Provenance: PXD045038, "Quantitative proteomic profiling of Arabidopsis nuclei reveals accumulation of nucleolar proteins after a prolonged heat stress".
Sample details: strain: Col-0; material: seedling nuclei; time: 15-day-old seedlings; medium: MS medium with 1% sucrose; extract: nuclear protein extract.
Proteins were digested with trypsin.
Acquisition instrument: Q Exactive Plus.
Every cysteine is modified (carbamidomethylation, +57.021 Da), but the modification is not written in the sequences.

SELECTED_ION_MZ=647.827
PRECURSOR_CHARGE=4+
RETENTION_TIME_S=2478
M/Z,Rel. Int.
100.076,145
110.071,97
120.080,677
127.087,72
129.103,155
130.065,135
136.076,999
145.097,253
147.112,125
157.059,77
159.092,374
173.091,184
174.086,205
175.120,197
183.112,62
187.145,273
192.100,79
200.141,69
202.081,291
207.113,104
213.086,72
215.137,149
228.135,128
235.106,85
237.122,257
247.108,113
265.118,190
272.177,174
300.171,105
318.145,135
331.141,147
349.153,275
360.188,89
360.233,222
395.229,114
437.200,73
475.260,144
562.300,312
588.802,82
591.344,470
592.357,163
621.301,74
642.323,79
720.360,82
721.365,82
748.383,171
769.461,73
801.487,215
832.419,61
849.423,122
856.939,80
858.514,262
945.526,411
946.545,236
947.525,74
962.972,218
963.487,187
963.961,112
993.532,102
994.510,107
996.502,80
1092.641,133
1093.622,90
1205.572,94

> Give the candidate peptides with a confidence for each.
{"ATYTLNPDGTIHVLNETWSN[Deamidated]GKR": 0.98}

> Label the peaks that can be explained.
110.07 (imm H); 136.08 (imm Y); 145.10 (a2); 159.09 (y4^3); 173.09 (b2); 175.12 (y1); 318.15 (b3-H2O); 360.23 (y3); 437.20 (b4); 475.26 (y4); 562.30 (y5); 621.30 (PDGTIH internal); 642.32 (y17^3); 721.37 (y12^2); 748.38 (y6); 849.42 (y7); 856.94 (y15^2); 962.97 (y17^2); 1205.57 (y10)

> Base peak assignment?
The peak at m/z 136.076 is the ion imm Y, which here means the immonium ion of tyrosine.

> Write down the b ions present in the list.
b2 and b4.

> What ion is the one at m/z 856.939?
At m/z 856.939 the ion is y15^2, which denotes the last 15 residues (GTIHVLNETWSNGKR), charge 2+.

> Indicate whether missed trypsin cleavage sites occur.
Missed cleavage count: 1; located after K22.